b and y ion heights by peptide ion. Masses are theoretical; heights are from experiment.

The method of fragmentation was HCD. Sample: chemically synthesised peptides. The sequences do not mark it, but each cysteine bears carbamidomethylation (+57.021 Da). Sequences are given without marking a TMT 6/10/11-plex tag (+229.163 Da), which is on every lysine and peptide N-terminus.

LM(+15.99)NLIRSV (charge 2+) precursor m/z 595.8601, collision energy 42
  118.086	176 = y1
  205.118	470 = y2
  343.254	999 = b1
  361.219	235 = y3
  474.303	235 = y4
  490.290	235 = b2
  493.805	118 = b6++
  587.388	176 = y5
  604.333	823 = b3
  701.430	470 = y6
  717.417	353 = b4
  830.501	59 = b5

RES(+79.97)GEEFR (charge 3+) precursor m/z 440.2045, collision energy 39
  175.119	999 = y1
  193.639	300 = b1++
  258.161	200 = b2++
  322.187	959 = y2
  434.692	60 = b5++
  451.230	440 = y3
  580.273	150 = y4
  637.294	200 = y5

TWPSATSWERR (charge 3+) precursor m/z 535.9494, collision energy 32
  166.114	999 = y2++
  175.119	280 = y1
  323.675	50 = y4++
  331.218	150 = b1
  367.191	60 = y5++
  417.714	60 = y6++
  453.233	30 = y7++
  460.263	40 = y3
  517.297	320 = b2
  545.275	140 = y9++
  638.315	120 = y10++
  646.342	40 = y4
  701.382	130 = b4
  716.365	380 = b10++
  733.374	60 = y5
  772.419	160 = b5
  834.422	40 = y6
  873.467	50 = b6
  905.459	10 = y7
  960.499	50 = b7
  992.491	20 = y8
  1089.544	30 = y9
  1146.578	20 = b8
  1275.621	220 = y10

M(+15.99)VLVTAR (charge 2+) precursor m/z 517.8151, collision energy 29
  175.119	999 = y1
  246.156	111 = y2
  347.204	55 = y3
  377.206	194 = b1
  476.274	111 = b2
  559.356	194 = y5
  589.358	250 = b3
  658.425	361 = y6
  688.427	389 = b4
  789.474	278 = b5
  860.511	194 = b6

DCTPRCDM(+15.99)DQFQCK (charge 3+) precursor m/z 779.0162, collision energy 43
  345.197	819 = b1
  376.276	789 = y1
  430.218	290 = b5++
  505.228	450 = b2
  510.234	60 = b6++
  536.306	949 = y2
  567.747	829 = b7++
  606.275	999 = b3
  664.365	549 = y3
  698.778	70 = b9++
  811.433	310 = y4
  939.492	290 = y5
  980.386	70 = b13++
  1054.519	140 = y6
  1134.487	100 = b7